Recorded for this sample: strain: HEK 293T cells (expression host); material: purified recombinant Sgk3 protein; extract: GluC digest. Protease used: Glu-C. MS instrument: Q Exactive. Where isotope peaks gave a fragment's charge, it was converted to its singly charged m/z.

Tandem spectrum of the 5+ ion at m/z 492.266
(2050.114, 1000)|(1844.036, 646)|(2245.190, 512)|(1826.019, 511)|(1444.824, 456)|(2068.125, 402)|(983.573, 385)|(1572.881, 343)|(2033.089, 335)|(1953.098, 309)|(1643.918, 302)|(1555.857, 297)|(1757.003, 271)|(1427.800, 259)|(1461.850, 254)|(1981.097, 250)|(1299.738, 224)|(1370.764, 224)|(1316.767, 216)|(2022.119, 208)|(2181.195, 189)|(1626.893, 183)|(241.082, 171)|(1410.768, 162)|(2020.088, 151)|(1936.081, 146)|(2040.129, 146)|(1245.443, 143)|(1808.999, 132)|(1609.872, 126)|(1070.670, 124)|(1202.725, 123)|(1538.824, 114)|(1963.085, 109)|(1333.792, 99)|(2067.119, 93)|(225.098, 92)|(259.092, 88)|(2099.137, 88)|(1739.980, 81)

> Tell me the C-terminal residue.
Residue: glutamate (E).

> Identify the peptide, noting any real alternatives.
RVLARINKHNNQQALSHSIEE
Confidence: confident
Also possible: none found

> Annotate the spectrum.
1202.725 = b10; 1316.767 = b11; 1444.824 = b12; 1572.881 = b13; 1643.918 = b14; 1757.003 = b15; 1844.036 = b16; 1981.097 = b17; 2068.125 = b18; 2181.195 = b19; 259.092 = y2-H2O; 1070.670 = b9-H2O; 1299.738 = b11-NH3; 1427.800 = b12-NH3; 1555.857 = b13-NH3; 1626.893 = b14-NH3; 1739.980 = b15-NH3; 1826.019 = b16-H2O; 1963.085 = b17-H2O; 2050.114 = b18-H2O; 1953.098 = a17; 2040.129 = a18; 225.098 = int(SH)

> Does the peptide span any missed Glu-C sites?
Total missed: 1 (after E20).